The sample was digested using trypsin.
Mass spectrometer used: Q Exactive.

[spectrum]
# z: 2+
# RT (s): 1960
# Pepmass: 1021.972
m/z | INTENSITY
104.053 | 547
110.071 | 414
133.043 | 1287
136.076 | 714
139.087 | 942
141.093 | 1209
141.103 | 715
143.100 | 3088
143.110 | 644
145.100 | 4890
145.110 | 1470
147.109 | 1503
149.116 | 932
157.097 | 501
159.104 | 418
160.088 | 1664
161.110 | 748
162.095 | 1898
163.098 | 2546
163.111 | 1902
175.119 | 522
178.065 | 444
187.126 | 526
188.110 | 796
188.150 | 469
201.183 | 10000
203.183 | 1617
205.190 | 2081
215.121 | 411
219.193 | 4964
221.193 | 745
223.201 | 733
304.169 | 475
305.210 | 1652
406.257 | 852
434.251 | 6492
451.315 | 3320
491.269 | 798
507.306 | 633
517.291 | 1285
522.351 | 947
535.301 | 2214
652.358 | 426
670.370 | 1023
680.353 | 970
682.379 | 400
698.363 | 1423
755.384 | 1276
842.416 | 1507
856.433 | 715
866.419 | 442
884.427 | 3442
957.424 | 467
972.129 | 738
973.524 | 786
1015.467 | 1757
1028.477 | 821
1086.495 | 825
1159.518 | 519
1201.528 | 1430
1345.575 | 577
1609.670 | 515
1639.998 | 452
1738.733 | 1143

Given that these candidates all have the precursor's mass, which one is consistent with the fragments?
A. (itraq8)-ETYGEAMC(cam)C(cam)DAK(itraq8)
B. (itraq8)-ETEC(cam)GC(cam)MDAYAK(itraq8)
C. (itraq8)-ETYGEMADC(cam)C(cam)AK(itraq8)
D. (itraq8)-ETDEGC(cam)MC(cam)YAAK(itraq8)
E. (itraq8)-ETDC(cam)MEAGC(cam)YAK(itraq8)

(itraq8)-ETYGEMADC(cam)C(cam)AK(itraq8), option C.

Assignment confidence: secure
Ions assigned: {"Imm-M": 104.053, "Imm-C(cam)": 133.043, "Imm-Y": 136.076, "intact tag": 305.210, "a1": 406.257, "b1": 434.251, "y1": 451.315, "a2": 507.306, "b2-18": 517.291, "y2": 522.351, "b2": 535.301, "a3": 670.370, "b3-18": 680.353, "y3": 682.379, "b3": 698.363, "b4": 755.384, "y4": 842.416, "a5": 856.433, "b5-18": 866.419, "b5": 884.427, "y5": 957.424, "b6": 1015.467, "y6": 1028.477, "b7": 1086.495, "y7": 1159.518, "b8": 1201.528, "y9": 1345.575, "y11": 1609.670}